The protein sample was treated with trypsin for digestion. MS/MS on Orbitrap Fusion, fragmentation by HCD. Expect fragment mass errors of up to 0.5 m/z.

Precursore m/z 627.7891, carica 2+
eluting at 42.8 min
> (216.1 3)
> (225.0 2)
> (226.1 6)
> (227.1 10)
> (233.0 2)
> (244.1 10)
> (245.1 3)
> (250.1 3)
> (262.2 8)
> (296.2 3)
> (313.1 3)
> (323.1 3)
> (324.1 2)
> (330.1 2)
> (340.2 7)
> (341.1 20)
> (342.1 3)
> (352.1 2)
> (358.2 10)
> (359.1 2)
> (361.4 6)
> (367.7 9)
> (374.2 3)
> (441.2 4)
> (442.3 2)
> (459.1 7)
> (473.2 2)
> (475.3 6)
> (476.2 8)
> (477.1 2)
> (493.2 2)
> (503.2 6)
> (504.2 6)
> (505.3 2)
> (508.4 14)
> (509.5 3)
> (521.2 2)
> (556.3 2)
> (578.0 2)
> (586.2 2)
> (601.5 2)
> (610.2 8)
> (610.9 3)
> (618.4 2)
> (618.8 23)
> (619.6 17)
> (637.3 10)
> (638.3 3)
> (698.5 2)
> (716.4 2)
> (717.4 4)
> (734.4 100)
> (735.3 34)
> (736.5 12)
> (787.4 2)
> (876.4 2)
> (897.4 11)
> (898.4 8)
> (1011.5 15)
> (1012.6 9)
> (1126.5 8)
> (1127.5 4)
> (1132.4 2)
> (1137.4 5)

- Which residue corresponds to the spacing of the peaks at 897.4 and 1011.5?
  The observed gap, 114.1, agrees with the residue mass of asparagine (N), 114.0.

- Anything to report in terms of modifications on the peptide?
  No modification to report.

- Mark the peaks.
  262.2: y2
508.4: y4
637.3: y5
734.4: y6
367.7: y6++
897.4: y7
1011.5: y8
1126.5: y9
244.1: b2
358.2: b3
521.2: b4
618.4: b5
716.4: y6-H2O
717.4: y6-NH3
226.1: b2-H2O
227.1: b2-NH3
340.2: b3-H2O
341.1: b3-NH3
503.2: b4-H2O
504.2: b4-NH3
876.4: b7-H2O
216.1: a2
493.2: a4
618.8: prec-H2O++
359.1: b3 iso1
505.3: b4-NH3 iso1
509.5: y4 iso1
638.3: y5 iso1
735.3: y6 iso1
1012.6: y8 iso1
1127.5: y9 iso1

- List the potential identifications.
  QDNYPEFVSR
ID confidence: 99%

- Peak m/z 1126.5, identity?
  m/z 1126.5: y9, the last 9 residues (DNYPEFVSR), charge 1+.

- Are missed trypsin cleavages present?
  No site was missed.

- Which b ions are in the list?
  b2, b3, b4 and b5.

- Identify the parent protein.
  Patellin-4 (PATL4, Q94C59), residues 357 to 366 (not unique: other genes encoding it, 3).